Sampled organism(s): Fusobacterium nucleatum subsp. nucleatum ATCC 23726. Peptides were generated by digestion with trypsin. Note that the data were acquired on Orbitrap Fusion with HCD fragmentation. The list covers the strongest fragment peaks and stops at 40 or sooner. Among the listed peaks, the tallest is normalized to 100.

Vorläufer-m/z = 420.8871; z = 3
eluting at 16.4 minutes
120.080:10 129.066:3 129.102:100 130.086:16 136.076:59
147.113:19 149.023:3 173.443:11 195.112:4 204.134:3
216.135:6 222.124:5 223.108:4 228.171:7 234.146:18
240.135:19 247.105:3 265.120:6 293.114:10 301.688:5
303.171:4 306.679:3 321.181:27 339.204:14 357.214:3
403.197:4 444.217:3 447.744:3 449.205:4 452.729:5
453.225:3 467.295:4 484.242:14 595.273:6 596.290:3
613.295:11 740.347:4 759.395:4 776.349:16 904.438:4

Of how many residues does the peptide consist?
10 residues.

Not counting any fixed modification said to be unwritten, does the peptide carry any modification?
No, there is none to report.

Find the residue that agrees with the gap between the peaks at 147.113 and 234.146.
It works out to 87.033, which fits serine (S) (residue mass 87.032).

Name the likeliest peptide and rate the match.
* EKVKYEYSSK | near certain

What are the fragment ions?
{"147.11": "y1", "234.15": "y2", "321.18": "y3", "484.24": "y4", "613.30": "y5", "776.35": "y6", "904.44": "y7", "452.73": "y7++", "357.21": "b3", "129.10": "y1-H2O", "130.09": "y1-NH3", "216.14": "y2-H2O", "303.17": "y3-H2O", "595.27": "y5-H2O", "444.22": "y7-NH3++", "240.14": "b2-H2O", "339.20": "b3-H2O", "467.30": "b4-H2O", "759.40": "b6-H2O", "228.17": "int(KV)", "265.12": "int(YE-CO)", "293.11": "int(YE)", "136.08": "Imm-Y"}

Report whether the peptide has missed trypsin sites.
The missed-cleavage count is 2, with no cut after K2 and K4.

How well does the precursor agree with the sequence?
Error in ppm: -0.2 (calculated m/z 420.8872).